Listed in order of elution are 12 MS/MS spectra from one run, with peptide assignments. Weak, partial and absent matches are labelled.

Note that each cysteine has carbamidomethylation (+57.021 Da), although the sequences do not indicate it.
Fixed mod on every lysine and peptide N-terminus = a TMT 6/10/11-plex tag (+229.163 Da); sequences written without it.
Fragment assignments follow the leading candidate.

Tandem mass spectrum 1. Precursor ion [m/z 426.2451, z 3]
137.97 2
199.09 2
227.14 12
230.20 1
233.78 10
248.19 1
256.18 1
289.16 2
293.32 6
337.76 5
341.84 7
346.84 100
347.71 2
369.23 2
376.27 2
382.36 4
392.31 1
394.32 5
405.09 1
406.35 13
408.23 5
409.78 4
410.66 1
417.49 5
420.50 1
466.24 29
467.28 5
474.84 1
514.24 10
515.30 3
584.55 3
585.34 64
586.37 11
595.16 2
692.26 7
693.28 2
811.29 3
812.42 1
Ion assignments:
mz,ion
466.24,y4
233.78,y4 2+
595.16,y5 +E
692.26,y6 +P
346.84,y6 2+
382.36,y7 2+ +A
514.24,b4
585.34,b5 +A
293.32,b5 2+
341.84,b6 2+ +P
811.29,b7 +E
406.35,b7 2+
337.76,y6-H2O 2+
467.28,y4 13C
515.30,b4 13C
586.37,b5 13C
693.28,y6 13C
812.42,b7 13C
Best match: AAAAAPEPPPR - 99%
Chemical formula: C54[13C]4H94N15[15N]O16 | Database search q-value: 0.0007 | Protein: Insulin receptor substrate 4 (IRS4, O14654) | Peptide ends: one end was not made by the enzyme

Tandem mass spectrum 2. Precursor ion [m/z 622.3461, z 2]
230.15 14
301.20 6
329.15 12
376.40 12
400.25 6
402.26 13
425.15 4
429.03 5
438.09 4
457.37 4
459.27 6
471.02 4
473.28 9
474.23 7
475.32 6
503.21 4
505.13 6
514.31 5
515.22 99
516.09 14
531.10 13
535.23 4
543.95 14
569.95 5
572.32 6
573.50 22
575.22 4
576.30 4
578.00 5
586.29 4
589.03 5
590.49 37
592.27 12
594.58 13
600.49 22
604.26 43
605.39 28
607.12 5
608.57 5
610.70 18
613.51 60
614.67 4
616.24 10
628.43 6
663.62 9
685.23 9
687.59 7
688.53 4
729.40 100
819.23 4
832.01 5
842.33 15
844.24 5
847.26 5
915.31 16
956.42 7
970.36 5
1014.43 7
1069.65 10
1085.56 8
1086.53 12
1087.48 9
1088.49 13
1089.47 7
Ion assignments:
mz,ion
402.26,y3 +NLR
531.10,y4 +E
628.43,y5 +P
729.40,y6 +T
844.24,y7 +D
915.31,y8 +A
329.15,b1 +V
400.25,b2 +A
515.22,b3 +D
616.24,b4 +T
842.33,b6 +PE
956.42,b7 +N
1069.65,b8 +L
514.31,y4-NH3
301.20,a1
613.51,precursor-H2O 2+
516.09,b3 13C
Best match: VADTPENLR - 99%
Chemical formula: C50[13C]4H91N14[15N]O18 | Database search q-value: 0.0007 | Peptide ends: one end was not made by the enzyme

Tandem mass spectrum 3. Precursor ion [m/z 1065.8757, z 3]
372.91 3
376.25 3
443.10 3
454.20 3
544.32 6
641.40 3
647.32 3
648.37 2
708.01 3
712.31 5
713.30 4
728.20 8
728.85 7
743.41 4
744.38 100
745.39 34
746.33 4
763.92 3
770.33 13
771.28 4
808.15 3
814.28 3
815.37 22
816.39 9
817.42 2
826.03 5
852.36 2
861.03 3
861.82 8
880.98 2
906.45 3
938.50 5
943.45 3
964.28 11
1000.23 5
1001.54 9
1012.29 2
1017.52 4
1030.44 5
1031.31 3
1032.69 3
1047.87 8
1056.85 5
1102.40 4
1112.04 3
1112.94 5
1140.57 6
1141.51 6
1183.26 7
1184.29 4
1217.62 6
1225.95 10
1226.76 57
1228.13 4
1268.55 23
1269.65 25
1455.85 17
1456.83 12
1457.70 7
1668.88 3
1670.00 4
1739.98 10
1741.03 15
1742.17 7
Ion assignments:
mz,ion
376.25,y1 +K
647.32,y4 +PSS
744.38,y5 +P
372.91,y5 2+
815.37,y6 +A
943.45,y7 +Q
1455.85,y13
728.20,y13 2+
763.92,y14 2+ +A
964.28,y18 2+
443.10,b3 +AAA
544.32,b4 +T
641.40,b5 +P
770.33,b6 +E
938.50,b8 +PA
1140.57,b10 +MA
1268.55,b11 +Q
1668.88,b15
1739.98,b16 +A
1225.95,b24 2+
826.03,b15-H2O 2+
861.82,b16-H2O 2+ or b16-NH3 2+
745.39,y5 13C
771.28,b6 13C
816.39,y6 13C
1456.83,y13 13C
Best match: AAATPEPAMAQPDSTAPEGATGQAPPSSK isolated at M+1 - 98%
Chemical formula: C130[13C]8H222N34[15N]2O48S | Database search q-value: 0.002 | Protein: CaM kinase-like vesicle-associated protein (CAMKV, Q8NCB2)

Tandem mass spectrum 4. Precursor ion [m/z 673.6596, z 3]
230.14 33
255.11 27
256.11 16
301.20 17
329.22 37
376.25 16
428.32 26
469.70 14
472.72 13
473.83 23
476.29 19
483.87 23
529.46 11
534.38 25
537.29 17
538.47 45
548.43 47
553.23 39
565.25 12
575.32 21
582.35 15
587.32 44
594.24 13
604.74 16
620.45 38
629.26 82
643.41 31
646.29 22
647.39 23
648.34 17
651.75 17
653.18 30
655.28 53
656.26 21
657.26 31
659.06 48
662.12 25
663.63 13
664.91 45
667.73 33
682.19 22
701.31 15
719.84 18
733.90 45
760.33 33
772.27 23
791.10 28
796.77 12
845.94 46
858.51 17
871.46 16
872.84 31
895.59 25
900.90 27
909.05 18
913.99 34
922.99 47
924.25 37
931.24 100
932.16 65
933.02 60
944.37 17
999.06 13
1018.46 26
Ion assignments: none
Best match: unassigned

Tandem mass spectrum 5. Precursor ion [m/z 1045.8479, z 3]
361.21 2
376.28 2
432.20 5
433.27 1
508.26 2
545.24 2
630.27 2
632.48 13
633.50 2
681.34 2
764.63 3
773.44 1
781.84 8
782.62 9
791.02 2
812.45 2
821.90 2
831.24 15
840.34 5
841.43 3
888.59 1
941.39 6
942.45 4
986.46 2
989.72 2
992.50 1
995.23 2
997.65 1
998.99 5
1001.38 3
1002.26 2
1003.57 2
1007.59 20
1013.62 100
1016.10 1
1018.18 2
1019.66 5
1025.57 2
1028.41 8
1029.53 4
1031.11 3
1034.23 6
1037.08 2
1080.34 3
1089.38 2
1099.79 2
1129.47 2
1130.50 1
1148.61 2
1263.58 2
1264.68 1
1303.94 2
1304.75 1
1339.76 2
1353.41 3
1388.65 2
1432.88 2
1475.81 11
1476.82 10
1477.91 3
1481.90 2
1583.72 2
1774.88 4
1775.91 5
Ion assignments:
mz,ion
941.39,y8
1388.65,y13
1475.81,y14 +S
1774.88,y17 +PSD
1148.61,y21 2+
432.20,b2 +MA
630.27,b4 +PT
840.34,b6 +PI
831.24,b13 2+
632.48,b10-H3PO4 2+
781.84,b13-H3PO4 2+
998.99,b18-H3PO4 2+
1013.62,precursor-H3PO4 3+
433.27,b2 13C
841.43,b6 13C
942.45,y8 13C
1476.82,y14 13C
Best match: MAPTPIPTRS(+79.97)PSDSSTASTPVAEQIER - 90%; or MAPTPIPT(+79.97)RSPSDSSTASTPVAEQIER - 5%
Chemical formula: C126[13C]4H217N35[15N]O49PS | Protein: Drebrin (DBN1, Q16643)

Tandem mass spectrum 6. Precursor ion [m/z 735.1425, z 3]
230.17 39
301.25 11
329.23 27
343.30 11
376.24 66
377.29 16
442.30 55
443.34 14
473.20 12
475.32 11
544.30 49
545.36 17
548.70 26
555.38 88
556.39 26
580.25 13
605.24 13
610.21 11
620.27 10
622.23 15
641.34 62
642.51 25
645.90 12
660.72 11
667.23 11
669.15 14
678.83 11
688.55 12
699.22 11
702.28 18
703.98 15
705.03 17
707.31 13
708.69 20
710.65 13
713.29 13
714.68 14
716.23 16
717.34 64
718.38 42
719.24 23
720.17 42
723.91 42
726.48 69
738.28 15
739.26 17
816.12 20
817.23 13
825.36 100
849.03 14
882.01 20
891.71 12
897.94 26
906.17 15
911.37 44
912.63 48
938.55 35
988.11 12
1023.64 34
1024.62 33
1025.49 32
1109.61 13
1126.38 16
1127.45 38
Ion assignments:
mz,ion
376.24,y1 +K
544.30,y3 +PA
641.34,y4 +P
669.15,y8 2+
825.36,y11 2+ +PSQ
882.01,y12 2+ +I
938.55,y13 2+ +L
329.23,b1 +V
442.30,b2 +L
555.38,b3 +I
816.12,y11-H2O 2+
301.25,a1
377.29,y1 13C
443.34,b2 13C
545.36,y3 13C
556.39,b3 13C
642.51,y4 13C
Best match: VLIPSQQIKPPPAK - 99%
Chemical formula: C95[13C]12H182N21[15N]3O24 | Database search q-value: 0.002 | Protein: Protein PALS1 (PALS1, Q8N3R9) | Peptide ends: one end was not made by the enzyme

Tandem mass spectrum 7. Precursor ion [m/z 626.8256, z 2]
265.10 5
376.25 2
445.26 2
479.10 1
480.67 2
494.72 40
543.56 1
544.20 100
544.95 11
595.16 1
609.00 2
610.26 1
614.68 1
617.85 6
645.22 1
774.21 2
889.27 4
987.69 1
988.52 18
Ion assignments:
mz,ion
265.10,y2 +VF
645.22,b4
889.27,b6 +ED
988.52,b7 +V
617.85,precursor-H2O 2+
Best match: CLAAEDVVF - 90%
Chemical formula: C53[13C]4H90N11[15N]O17S | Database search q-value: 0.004 | Protein: Propionyl-CoA carboxylase alpha chain, mitochondrial (PCCA, P05165) | Peptide ends: one end was not made by the enzyme

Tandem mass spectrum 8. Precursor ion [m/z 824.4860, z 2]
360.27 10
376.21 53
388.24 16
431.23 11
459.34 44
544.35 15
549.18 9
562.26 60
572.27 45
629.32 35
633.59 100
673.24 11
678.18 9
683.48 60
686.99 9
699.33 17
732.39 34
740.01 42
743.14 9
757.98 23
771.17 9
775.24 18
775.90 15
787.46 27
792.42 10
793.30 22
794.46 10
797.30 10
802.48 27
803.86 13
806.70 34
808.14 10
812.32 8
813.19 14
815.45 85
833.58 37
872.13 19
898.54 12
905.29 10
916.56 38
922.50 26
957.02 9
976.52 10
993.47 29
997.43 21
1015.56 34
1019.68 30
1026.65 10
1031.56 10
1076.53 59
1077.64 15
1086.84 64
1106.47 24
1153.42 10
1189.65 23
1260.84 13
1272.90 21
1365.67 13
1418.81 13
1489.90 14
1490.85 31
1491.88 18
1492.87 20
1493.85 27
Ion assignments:
mz,ion
376.21,y1 +K
562.26,y2 +W
633.59,y3 +A
732.39,y4 +V
833.58,y5 +T
1019.68,y6 +W
1076.53,y7 +G
1189.65,y8 +L
1260.84,y9 +A
388.24,b2 +GT
459.34,b3 +A
572.27,b4 +L
629.32,b5 +G
916.56,b7 +WT
1015.56,b8 +V
1086.84,b9 +A
797.30,b6-H2O
898.54,b7-H2O
997.43,b8-H2O
360.27,a2
431.23,a3
544.35,a4 or y2-H2O
1077.64,y7 13C
Best match: GTALGWTVAWK - 99%
Chemical formula: C73[13C]8H124N16[15N]2O18 | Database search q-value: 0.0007 | Protein: Streptavidin (P22629) | Peptide ends: one end was not made by the enzyme

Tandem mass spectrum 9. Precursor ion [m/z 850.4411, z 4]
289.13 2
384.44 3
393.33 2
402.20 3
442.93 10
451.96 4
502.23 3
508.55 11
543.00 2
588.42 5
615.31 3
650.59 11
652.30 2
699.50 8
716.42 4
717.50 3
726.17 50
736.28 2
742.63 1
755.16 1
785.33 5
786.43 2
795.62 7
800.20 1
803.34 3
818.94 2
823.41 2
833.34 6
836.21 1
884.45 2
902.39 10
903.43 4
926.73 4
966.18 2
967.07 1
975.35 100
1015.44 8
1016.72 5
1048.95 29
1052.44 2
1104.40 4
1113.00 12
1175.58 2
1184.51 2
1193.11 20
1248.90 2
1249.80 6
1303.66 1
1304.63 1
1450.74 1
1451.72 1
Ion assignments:
mz,ion
289.13,y2 +NR
402.20,y3 +L
818.94,y15 2+
926.73,y17 2+ +SQ
975.35,y18 2+ +P
650.59,y18 3+
1048.95,y19 2+ +F
699.50,y19 3+
1113.00,y20 2+ +Q
795.62,y21 3+ +C
833.34,y22 3+ +L
502.23,b3 +ASN
615.31,b4 +I
716.42,b5 +T
803.34,b6 +S
902.39,b7 +V
1015.44,b8 +L
508.55,b8 2+
1175.58,b9 +C
726.17,b11 2+ +QF
785.33,b6-H2O
786.43,b6-H2O 13C
903.43,b7 13C
Best match: ASNITSVLCQFPSQQIANILDSHAATLNR - 90%
Chemical formula: C143[13C]4H241N42[15N]O47S | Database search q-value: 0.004 | Protein: Acetyl-CoA carboxylase 1 (ACACA, Q13085) | Peptide ends: one end was not made by the enzyme

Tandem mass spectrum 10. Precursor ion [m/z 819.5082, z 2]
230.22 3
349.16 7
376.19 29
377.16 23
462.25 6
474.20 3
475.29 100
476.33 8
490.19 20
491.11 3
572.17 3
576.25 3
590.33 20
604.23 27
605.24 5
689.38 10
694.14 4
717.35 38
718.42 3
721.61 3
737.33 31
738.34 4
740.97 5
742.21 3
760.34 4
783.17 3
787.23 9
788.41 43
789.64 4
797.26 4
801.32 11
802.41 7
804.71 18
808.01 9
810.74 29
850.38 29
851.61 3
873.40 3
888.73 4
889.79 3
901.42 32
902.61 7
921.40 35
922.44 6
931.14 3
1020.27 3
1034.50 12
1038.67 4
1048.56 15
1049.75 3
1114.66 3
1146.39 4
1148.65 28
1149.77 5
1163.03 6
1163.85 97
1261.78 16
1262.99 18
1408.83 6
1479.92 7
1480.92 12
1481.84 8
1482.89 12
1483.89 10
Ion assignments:
mz,ion
376.19,y1 +K
475.29,y2 +V
590.33,y3 +D
737.33,y4 +F
850.38,y5 +L
921.40,y6 +A
1034.50,y7 +L
1148.65,y8 +N
1261.78,y9 +I
377.16,b1 +F
490.19,b2 +I
604.23,b3 +N
717.35,b4 +L
788.41,b5 +A
901.42,b6 +L
1048.56,b7 +F
349.16,a1
462.25,a2
576.25,a3
689.38,a4
760.34,a5
873.40,a6
810.74,precursor-H2O 2+
476.33,y2 13C
491.11,b2 13C
605.24,b3 13C
718.42,b4 13C
738.34,y4 13C
902.61,b6 13C
922.44,y6 13C
1049.75,b7 13C
1149.77,y8 13C
Best match: FINLALFDVK - 99%
Chemical formula: C74[13C]8H130N14[15N]2O18 | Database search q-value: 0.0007 | Protein: Dedicator of cytokinesis protein 11 (DOCK11, Q5JSL3) | Peptide ends: one end was not made by the enzyme

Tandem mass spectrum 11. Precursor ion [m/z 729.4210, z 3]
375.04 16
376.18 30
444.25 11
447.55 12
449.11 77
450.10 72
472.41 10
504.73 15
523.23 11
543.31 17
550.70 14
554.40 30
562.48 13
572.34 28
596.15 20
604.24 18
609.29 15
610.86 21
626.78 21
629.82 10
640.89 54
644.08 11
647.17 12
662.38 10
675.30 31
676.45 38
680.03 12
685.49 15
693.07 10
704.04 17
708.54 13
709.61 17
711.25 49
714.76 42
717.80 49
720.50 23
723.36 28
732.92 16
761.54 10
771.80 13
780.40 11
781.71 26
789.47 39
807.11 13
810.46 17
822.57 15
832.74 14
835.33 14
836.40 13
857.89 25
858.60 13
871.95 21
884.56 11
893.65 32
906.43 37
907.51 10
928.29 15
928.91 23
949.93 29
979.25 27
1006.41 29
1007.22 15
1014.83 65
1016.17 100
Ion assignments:
mz,ion
472.41,y4
609.29,y5 +H
906.43,y8 +ALI
822.57,y15 2+
871.95,y16 2+ +V
444.25,b2 +TL
543.31,b3 +V
640.89,b10 2+
676.45,b11 2+ +A
732.92,b12 2+ +L
789.47,b13 2+ +I
857.89,b14 2+ +H
893.65,b15 2+ +A
949.93,b16 2+ +I
907.51,y8 13C
Best match: TLVTQNSGVEALIHAILR and a sodium ion in place of a proton (+21.982 Da), position not fixed by the fragments - 90%
Protein: Junction plakoglobin (JUP, P14923)

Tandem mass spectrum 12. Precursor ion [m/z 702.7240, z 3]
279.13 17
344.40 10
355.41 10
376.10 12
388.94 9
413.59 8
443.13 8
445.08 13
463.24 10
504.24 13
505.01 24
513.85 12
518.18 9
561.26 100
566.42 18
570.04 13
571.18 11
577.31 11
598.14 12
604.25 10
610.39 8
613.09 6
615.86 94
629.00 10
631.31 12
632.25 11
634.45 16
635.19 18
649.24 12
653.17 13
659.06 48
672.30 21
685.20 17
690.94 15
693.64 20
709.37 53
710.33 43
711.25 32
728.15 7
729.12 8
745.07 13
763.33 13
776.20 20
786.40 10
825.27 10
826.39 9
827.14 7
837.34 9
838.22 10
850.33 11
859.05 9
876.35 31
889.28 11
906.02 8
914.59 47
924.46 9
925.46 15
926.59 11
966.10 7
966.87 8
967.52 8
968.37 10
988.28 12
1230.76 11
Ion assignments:
mz,ion
279.13,y2 +FL
649.24,y5 +NQQ
763.33,y6 +N
876.35,y7 +L
445.08,b2 +TN
776.20,b5 +IAF
889.28,b6 +L
566.42,b8 2+ +QN
1230.76,b9 +V
615.86,b9 2+
672.30,b10 2+ +L
786.40,b12 2+ +NN
850.33,b13 2+ +Q
914.59,b14 2+ +Q
988.28,b15 2+ +F
518.18,y4-NH3
631.31,y5-H2O
Best match: TNIAFLQNVLNNQQFL - 90%
Chemical formula: C93[13C]4H153N24[15N]O27 | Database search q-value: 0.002 | Protein: Pyruvate carboxylase, mitochondrial (PC, P11498) | Peptide ends: one end was not made by the enzyme

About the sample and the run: The sample originates from Homo sapiens. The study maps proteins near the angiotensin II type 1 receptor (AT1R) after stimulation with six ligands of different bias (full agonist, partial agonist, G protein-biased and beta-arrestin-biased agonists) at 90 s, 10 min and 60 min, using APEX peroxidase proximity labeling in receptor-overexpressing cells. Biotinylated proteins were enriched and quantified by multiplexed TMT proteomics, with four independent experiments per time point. The digesting enzyme was trypsin. Acquired with CID fragmentation. Fragment masses are of low resolution, good to about 0.5 m/z.